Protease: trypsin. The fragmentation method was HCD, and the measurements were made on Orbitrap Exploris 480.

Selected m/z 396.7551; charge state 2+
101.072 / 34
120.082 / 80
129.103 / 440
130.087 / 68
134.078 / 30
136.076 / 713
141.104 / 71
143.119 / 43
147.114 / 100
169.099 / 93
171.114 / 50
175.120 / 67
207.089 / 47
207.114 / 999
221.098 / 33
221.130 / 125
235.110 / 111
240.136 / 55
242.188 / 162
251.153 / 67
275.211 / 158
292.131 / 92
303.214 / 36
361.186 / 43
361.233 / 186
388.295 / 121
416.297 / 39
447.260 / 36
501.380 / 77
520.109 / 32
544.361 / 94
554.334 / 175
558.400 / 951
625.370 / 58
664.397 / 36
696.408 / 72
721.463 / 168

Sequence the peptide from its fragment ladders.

Precursor neutral mass is 791.496 Da (m/z 396.7551, charge state 2+).

y series, read from the C-terminus, beginning at water plus a proton (19.018):
y1 147.114: +128.096 = K
y2 275.211: +128.097 = K
y3 388.295: +113.084 = L/I
y4 501.380: +113.085 = L/I
y5 558.400: +57.020 = G
y6 721.463: +163.063 = Y
Last y ion to MH+: 71.04 = A

With a proton (1.007) as the starting point, the b ladder from the N-terminus reads:
b2 235.110: +234.103 = a mass that would fit A + Y, or F + S, or H + P
b3 292.131: +57.021 = G

Peptide: AYGILKK | calculated mass: 791.491 Da. Telling L from I takes more than these masses.

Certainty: 0.99
Assigned peaks:
y1+: 147.114
y2+: 275.211
y3+: 388.295
y4+: 501.380
y5+: 558.400
y6+: 721.463
y6++: 361.233
b2+: 235.110
b3+: 292.131
y1-H2O+: 129.103
y1-NH3+: 130.087
a2+: 207.114
internal GI-CO: 143.119
internal GI: 171.114
internal LK: 242.188
imm. Y: 136.076